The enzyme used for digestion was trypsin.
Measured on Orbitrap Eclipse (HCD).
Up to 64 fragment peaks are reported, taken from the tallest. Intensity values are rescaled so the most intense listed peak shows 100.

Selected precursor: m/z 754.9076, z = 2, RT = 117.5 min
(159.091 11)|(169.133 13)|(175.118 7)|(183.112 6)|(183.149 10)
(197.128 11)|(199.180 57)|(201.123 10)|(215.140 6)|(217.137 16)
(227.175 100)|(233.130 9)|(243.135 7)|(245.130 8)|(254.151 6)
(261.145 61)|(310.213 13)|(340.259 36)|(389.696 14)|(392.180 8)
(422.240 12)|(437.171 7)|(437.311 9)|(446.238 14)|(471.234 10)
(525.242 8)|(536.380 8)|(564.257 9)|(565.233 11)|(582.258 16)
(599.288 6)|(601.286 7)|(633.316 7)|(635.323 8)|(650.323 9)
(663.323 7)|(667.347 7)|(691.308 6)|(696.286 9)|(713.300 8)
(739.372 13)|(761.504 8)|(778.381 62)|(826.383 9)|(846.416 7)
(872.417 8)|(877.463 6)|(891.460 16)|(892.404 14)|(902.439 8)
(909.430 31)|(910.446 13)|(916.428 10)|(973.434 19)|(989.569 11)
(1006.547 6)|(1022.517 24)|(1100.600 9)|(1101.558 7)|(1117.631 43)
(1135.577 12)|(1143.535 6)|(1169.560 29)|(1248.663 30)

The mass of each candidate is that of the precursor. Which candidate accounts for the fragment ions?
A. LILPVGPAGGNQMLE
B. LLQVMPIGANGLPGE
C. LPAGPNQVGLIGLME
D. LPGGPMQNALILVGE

A. Count the b and y ions that match: 14 for A, 1 for B, 2 for C and 1 for D.

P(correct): 99%
Peak labels: {"internal PV-CO": 169.133, "internal PV": 197.128, "a2": 199.180, "internal ML-CO": 217.137, "b2": 227.175, "y2-H2O": 243.135, "internal ML": 245.130, "internal PVG": 254.151, "y2": 261.145, "internal LPV": 310.213, "b3": 340.259, "y3": 392.180, "internal PVGPA": 422.240, "b4": 437.311, "internal PAGGNQ": 525.242, "b5": 536.380, "y6": 691.308, "b8": 761.504, "y9": 916.428, "y10": 973.434, "b11": 989.569, "b12-NH3": 1100.600, "b12": 1117.631, "y12": 1169.560, "b13": 1248.663}